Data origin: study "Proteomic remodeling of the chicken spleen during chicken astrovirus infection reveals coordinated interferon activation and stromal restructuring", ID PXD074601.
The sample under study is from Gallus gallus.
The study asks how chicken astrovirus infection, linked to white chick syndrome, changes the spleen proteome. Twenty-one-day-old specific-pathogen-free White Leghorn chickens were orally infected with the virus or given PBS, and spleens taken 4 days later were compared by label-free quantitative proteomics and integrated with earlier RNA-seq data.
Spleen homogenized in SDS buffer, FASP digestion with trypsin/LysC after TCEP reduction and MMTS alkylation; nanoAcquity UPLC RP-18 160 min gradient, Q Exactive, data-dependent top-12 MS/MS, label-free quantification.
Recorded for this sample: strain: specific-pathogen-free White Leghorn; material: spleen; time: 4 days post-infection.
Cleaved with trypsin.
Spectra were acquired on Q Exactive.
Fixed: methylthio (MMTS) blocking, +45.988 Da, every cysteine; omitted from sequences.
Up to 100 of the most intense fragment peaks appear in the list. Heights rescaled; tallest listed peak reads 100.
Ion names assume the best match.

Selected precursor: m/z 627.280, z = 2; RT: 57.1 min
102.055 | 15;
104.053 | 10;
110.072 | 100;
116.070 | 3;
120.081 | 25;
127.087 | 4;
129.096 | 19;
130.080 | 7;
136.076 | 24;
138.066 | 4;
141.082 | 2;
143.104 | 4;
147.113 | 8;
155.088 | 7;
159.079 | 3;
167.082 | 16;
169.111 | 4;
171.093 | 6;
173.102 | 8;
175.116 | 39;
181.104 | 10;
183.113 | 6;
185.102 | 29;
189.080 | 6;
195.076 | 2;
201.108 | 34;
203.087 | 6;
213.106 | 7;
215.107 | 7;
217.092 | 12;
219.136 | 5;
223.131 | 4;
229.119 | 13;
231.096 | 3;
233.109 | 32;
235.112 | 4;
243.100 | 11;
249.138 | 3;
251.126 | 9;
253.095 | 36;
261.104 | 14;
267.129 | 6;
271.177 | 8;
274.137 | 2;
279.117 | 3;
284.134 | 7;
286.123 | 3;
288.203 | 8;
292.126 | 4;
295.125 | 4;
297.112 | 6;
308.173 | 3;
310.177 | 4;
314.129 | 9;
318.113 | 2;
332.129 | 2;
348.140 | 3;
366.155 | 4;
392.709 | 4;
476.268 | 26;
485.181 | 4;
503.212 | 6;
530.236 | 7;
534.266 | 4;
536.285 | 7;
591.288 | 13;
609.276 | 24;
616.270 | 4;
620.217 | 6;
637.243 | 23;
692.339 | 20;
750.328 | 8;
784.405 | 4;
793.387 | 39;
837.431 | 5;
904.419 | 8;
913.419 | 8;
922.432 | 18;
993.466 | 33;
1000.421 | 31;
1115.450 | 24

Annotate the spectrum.
175.12	y1
793.39	y7
993.47	y9
476.27	y4
692.34	y6
922.43	y8
102.06	a1
591.29	y5
104.05	immonium M
904.42	y8-18
271.18	y2-17
288.20	y2
332.13	b3

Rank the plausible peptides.
EMAETTN(deam)GMLR [near certain]

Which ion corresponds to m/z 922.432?
mz=922.432; ion=y8; description=the last 8 residues (ETTNGMLR), charge 1+

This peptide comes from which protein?
Endoplasmic reticulum transmembrane protein (BCAP29, E1C310), residues 172 to 182.

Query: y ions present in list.
y1, y2, y4, y5, y6, y7, y8 and y9.